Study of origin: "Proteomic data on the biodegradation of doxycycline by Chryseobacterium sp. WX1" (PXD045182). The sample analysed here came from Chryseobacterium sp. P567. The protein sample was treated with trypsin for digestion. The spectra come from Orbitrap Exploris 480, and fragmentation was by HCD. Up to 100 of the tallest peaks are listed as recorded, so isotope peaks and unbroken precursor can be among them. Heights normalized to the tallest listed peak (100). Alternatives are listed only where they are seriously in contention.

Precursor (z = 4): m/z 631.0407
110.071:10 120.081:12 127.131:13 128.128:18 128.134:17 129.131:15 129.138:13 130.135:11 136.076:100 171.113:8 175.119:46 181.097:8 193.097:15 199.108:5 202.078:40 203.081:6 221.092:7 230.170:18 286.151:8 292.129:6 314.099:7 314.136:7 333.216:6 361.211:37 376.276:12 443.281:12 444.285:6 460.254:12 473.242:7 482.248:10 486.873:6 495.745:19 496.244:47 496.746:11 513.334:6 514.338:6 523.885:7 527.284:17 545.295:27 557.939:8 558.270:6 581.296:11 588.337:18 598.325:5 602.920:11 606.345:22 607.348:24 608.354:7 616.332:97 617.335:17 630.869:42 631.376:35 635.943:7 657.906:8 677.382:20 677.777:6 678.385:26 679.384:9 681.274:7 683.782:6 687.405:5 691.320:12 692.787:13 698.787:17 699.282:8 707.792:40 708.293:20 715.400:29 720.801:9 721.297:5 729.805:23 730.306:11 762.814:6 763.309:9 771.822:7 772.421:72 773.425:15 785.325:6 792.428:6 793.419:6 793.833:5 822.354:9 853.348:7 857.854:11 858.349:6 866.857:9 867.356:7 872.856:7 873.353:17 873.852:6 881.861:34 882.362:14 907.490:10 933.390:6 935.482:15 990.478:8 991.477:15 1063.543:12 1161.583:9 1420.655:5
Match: (+229.16)-MPSAVGYQPTLASEMGAMQER + a calcium ion in place of two protons (+37.947 Da) (site open) (very likely, 90%)
Peak identities: 175.119 y1; 691.320 y6; 822.354 y7; 681.274 y12++; 729.805 y13++; 793.833 y14++; 361.211 b1; 545.295 b3; 616.332 b4; 715.400 b5; 772.421 b6; 935.482 b7; 1063.543 b8; 286.151 y2-H2O; 720.801 y13-H2O++; 785.325 y14-NH3++; 866.857 y15-NH3++; 527.284 b3-H2O; 598.325 b4-H2O; 333.216 a1; 588.337 a4; 687.405 a5; 907.490 a7; 171.113 internal AV; 181.097 internal PT-H2O; 193.097 internal GY-CO; 199.108 internal PT; 221.092 internal GY; 292.129 internal YQ; 136.076 imm. Y; 230.170 whole tag; 127.131 tag reporter; 128.128 tag reporter; 128.134 tag reporter; 129.131 tag reporter; 129.138 tag reporter; 130.135 tag reporter; 617.335 b4 isotope; 721.297 y13-H2O++ isotope; 730.306 y13++ isotope; 773.425 b6 isotope; 867.356 y15-NH3++ isotope